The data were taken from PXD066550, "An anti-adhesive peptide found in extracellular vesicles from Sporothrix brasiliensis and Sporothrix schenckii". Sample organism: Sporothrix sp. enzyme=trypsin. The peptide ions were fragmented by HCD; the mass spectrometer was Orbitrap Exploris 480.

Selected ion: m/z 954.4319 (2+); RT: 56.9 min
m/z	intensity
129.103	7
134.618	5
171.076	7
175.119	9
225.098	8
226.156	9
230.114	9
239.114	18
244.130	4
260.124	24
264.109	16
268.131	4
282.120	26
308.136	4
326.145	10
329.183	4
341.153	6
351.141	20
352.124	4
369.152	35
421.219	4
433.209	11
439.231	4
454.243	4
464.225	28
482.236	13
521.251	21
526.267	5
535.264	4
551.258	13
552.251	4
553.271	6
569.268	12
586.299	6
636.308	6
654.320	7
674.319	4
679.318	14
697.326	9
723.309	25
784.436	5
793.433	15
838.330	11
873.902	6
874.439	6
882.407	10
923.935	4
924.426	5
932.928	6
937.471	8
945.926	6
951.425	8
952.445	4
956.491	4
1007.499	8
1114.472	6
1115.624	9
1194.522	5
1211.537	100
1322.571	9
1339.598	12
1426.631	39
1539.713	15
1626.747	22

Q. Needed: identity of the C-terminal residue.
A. Arginine (R)

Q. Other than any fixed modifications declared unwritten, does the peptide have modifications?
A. Yes, report carbamylation on the N-terminus.

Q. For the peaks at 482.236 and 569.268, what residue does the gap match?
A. With a residue mass of 87.032, serine (S) matches the gap of 87.032.

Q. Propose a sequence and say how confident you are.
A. [Carbamyl]-THSLSQPYLDSDMQSR [90%]

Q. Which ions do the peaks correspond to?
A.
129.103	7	unknown
134.618	5	unknown
171.076	7	unknown
175.119	9	y1
225.098	8	internal HS
226.156	9	unknown
230.114	9	unknown
239.114	18	unknown
244.130	4	unknown
260.124	24	unknown
264.109	16	b2-H2O
268.131	4	unknown
282.120	26	b2
308.136	4	unknown
326.145	10	unknown
329.183	4	internal LSQ
341.153	6	unknown
351.141	20	b3-H2O
352.124	4	unknown
369.152	35	b3
421.219	4	unknown
433.209	11	unknown
439.231	4	unknown
454.243	4	a4
464.225	28	b4-H2O
482.236	13	b4
521.251	21	y4
526.267	5	unknown
535.264	4	unknown
551.258	13	b5-H2O
552.251	4	unknown
553.271	6	unknown
569.268	12	b5
586.299	6	unknown
636.308	6	unknown
654.320	7	unknown
674.319	4	unknown
679.318	14	b6-H2O
697.326	9	b6
723.309	25	y6
784.436	5	unknown
793.433	15	unknown
838.330	11	y7
873.902	6	unknown
874.439	6	unknown
882.407	10	y15++
923.935	4	unknown
924.426	5	unknown
932.928	6	unknown
937.471	8	unknown
945.926	6	prec-NH3++
951.425	8	y8
952.445	4	unknown
956.491	4	unknown
1007.499	8	unknown
1114.472	6	unknown
1115.624	9	unknown
1194.522	5	y10-NH3
1211.537	100	y10
1322.571	9	y11-NH3
1339.598	12	y11
1426.631	39	y12
1539.713	15	y13
1626.747	22	y14

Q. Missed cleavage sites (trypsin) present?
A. None were missed.

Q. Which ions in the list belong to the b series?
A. b2, b3, b4, b5 and b6.